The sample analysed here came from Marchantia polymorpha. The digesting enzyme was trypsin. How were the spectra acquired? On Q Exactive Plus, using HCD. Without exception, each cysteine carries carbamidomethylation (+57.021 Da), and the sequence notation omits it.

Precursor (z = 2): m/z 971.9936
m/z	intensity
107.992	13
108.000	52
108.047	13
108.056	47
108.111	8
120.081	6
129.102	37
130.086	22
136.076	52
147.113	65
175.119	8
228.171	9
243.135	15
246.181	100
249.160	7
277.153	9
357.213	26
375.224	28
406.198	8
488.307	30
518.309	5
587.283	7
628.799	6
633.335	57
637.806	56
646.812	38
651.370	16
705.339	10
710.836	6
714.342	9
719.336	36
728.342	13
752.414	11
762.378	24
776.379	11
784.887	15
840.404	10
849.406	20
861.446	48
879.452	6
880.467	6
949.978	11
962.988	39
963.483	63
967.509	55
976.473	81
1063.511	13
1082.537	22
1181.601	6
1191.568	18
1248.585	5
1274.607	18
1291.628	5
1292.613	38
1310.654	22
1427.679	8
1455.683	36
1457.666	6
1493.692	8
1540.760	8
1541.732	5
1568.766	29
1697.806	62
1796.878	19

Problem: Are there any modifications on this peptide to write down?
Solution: Yes, this peptide carries deamidation on N8.

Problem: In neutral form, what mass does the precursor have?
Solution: 1941.973 Da, from (m/z − 1.00728) × 2.

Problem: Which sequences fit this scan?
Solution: RLTFDEVN(+0.98)SQTYLEVK
Assignment confidence: 99%

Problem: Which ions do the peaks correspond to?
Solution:
120.081  imm(F)
129.102  y1-18
130.086  y1-17
136.076  imm(Y)
147.113  y1
228.171  y2-18
243.135  int LE
246.181  y2
249.160  int YL-28
277.153  int YL
357.213  y3-18
375.224  y3
406.198  int YLE
488.307  y4
518.309  b4
587.283  b10-18^2+
633.335  b5
637.806  b11-18^2+
646.812  b11^2+
651.370  y5
719.336  b12-18^2+
728.342  b12^2+
752.414  y6
762.378  b6
776.379  b13-17^2+
784.887  b13^2+
840.404  b14-18^2+
849.406  b14^2+
861.446  b7
880.467  y7
962.988  p-18^2+
963.483  p-17^2+
967.509  y8
976.473  b8
1063.511  b9
1082.537  y9
1181.601  y10
1191.568  b10
1274.607  b11-18
1292.613  b11
1310.654  y11
1427.679  a12
1455.683  b12
1540.760  a13
1568.766  b13
1697.806  b14
1796.878  b15

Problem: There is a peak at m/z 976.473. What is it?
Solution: The m/z 976.473 peak is b8, meaning the first 8 residues (RLTFDEVN), charge 1+.

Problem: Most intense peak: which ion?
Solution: The peak at m/z 246.181 belongs to y2, i.e. the last 2 residues (VK), charge 1+.

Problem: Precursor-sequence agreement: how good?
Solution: The error is +2.2 ppm, given a calculated m/z of 971.9915.